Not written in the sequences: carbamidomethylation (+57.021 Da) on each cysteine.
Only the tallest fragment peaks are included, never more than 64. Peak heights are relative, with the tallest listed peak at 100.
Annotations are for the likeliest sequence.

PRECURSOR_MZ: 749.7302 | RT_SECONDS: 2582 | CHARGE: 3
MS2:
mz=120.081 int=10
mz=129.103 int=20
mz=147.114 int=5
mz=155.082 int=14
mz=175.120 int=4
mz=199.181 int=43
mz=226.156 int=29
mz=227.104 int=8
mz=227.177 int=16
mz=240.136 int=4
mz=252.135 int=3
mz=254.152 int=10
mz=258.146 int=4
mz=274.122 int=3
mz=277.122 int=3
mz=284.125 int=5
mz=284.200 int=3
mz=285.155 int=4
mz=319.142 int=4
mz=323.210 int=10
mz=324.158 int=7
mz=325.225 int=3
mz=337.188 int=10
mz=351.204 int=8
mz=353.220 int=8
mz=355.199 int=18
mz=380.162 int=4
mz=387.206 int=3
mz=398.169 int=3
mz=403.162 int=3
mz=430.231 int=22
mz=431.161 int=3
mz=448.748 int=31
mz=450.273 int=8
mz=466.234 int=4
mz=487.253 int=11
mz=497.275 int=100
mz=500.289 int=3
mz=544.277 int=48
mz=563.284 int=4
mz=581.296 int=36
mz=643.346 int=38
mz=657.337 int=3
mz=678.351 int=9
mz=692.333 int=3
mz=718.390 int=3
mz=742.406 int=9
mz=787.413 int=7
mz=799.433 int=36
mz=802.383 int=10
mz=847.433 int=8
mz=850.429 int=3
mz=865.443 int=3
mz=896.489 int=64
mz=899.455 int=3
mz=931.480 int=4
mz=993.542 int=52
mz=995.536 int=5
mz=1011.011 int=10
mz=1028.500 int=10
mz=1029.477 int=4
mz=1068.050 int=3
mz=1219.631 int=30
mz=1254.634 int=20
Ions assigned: [(147.11, "y1"), (430.23, "y4"), (487.25, "y5"), (544.28, "y6"), (643.35, "y7"), (742.41, "y8"), (799.43, "y9"), (896.49, "y10"), (448.75, "y10 2+"), (993.54, "y11"), (497.28, "y11 2+"), (1219.63, "y13"), (787.41, "y16 2+"), (1011.01, "y20 2+"), (227.18, "b2"), (284.20, "b3"), (1254.63, "b11"), (129.10, "y1-H2O"), (258.15, "y2-H2O"), (657.34, "b6-NH3"), (199.18, "a2"), (155.08, "int. PG"), (226.16, "int. PK"), (227.10, "int. EP"), (252.14, "int. PPG"), (254.15, "int. PGV"), (277.12, "int. FE"), (284.13, "int. PGE"), (319.14, "int. GNF"), (324.16, "int. PEP"), (337.19, "int. EPK-H2O"), (351.20, "int. PPGV"), (353.22, "int. PGVV"), (355.20, "int. EPK"), (450.27, "int. PPGVV"), (581.30, "int. PKEPE"), (678.35, "int. PKEPEP"), (120.08, "imm F")]
Proposed peptide: ILGNFEPKEPEPPGVVGGPGEK, probability 99%
Calculated monoisotopic mass: 2246.1583 Da; Error: +4.7 ppm; Cleavages seen: 13 of 21; From protein: N-acetylgalactosaminyltransferase 7 (GALNT7, Q86SF2); Measured neutral mass: 2246.169 Da

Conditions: This one is from Homo sapiens. MS2 fragmentation method: HCD.